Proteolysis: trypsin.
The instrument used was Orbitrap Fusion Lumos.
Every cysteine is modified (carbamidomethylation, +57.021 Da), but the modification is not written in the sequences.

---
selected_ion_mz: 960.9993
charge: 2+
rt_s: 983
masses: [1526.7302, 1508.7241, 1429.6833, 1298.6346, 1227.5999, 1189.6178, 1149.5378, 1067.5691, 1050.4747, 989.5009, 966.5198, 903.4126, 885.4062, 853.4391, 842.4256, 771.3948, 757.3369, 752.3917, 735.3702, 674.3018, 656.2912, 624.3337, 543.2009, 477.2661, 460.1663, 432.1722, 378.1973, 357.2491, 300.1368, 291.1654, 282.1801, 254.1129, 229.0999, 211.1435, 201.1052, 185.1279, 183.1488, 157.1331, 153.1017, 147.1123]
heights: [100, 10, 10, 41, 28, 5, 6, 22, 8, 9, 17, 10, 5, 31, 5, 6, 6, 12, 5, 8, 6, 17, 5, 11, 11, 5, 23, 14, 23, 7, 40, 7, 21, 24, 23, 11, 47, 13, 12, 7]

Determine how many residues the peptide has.
18 residues in total.

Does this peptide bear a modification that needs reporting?
The answer is no.

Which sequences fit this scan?
ALPLPMACTLTQFVSGSK, probability 99%

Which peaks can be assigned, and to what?
| m/z | ion |
|---|---|
| 147.1123 | y1+ +K |
| 291.1654 | y3+ +GS |
| 378.1973 | y4+ +S |
| 477.2661 | y5+ +V |
| 624.3337 | y6+ +F |
| 752.3917 | y7+ +Q |
| 853.4391 | y8+ +T |
| 966.5198 | y9+ +L |
| 1067.5691 | y10+ +T |
| 1227.5999 | y11+ +C |
| 1298.6346 | y12+ +A |
| 1429.6833 | y13+ +M |
| 1526.7302 | y14+ +P |
| 185.1279 | b2+ +AL |
| 282.1801 | b3+ +P |
| 735.3702 | y7-NH3+ |
| 1508.7241 | y14-H2O+ |
| 157.1331 | a2+ |
| 183.1488 | LP-CO internal |
| 201.1052 | PM-CO internal |
| 211.1435 | LP internal |
| 229.0999 | PM internal |
| 300.1368 | PMA internal |
| 460.1663 | PMAC internal |
| 674.3018 | PMACTL internal |

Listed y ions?
y1, y3, y4, y5, y6, y7, y8, y9, y10, y11, y12, y13 and y14.

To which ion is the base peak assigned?
Peak m/z 1526.7302 -> y14+: the last 14 residues (PMACTLTQFVSGSK), charge 1+.

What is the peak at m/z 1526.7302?
You are looking at y14+ at m/z 1526.7302, which corresponds to the last 14 residues (PMACTLTQFVSGSK), charge 1+.

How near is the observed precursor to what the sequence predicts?
Error in ppm: -0.4 (calculated m/z 960.9997).